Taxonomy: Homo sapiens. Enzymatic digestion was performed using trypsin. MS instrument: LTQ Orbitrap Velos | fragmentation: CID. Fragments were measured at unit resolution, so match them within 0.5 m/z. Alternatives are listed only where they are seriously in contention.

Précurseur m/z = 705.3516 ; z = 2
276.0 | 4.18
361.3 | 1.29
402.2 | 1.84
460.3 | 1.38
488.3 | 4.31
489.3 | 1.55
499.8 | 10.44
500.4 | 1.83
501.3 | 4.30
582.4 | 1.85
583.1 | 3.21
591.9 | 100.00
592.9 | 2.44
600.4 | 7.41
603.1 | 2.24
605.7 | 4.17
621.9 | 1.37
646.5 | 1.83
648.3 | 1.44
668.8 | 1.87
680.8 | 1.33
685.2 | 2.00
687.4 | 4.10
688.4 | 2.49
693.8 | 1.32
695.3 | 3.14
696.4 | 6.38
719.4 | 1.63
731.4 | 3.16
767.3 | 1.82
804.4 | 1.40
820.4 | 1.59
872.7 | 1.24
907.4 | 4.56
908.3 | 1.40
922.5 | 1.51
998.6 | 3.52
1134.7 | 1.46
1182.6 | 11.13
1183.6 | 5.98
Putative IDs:
#1 NIPSPGQLDPDTR - very high
Formula: C59H96N18O22 | Bonds covered: 5 of 12 | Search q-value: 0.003 | Protein: Chromodomain-helicase-DNA-binding protein 7 (CHD7, Q9P2D1) | Location: 2556-2568
Marked peaks: y2 at 276.0, y4 at 488.3, y4 iso1 at 489.3, y9++ at 499.8, y11++ at 591.9, y5 at 603.1, precursor-H2O++ at 696.4, y9 at 998.6, y11 at 1182.6, y11 iso1 at 1183.6